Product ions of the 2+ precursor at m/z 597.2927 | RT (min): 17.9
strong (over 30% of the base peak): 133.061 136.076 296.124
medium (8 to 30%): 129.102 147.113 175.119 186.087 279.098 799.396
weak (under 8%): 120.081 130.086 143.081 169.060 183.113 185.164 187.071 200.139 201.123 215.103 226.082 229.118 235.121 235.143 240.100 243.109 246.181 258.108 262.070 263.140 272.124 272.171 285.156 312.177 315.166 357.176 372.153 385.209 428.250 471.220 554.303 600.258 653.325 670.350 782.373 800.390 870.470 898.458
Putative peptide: AKDINQEVYN
Confidence: 99%
Also possible: none found
Modified residues: none
Formula: C51H80N14O19
Precursor mass error: -1.3 ppm
Matched intensity: 70%
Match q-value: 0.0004
Protein: Aconitate hydratase, mitochondrial (Aco2, Q99KI0)
Position in protein: 143-152
Identified fragments: 133.061 y1 | 136.076 imm(Y) | 183.113 b2-NH3 | 200.139 b2 | 201.123 DI-CO internal | 229.118 DI internal | 240.100 QE-H2O internal | 243.109 NQ internal | 258.108 QE internal | 263.140 b5-NH3^2 | 279.098 y2-NH3 | 296.124 y2 | 315.166 b3 | 357.176 QEV internal | 372.153 NQE internal | 428.250 b4 | 471.220 DINQ internal | 653.325 b6-NH3 | 670.350 b6 | 782.373 b7-NH3 | 799.396 b7 | 870.470 a8 | 898.458 b8

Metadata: The sample comes from Mus musculus. Proteins were subjected to digestion with trypsin. The spectra come from Q Exactive HF, and fragmentation was by HCD.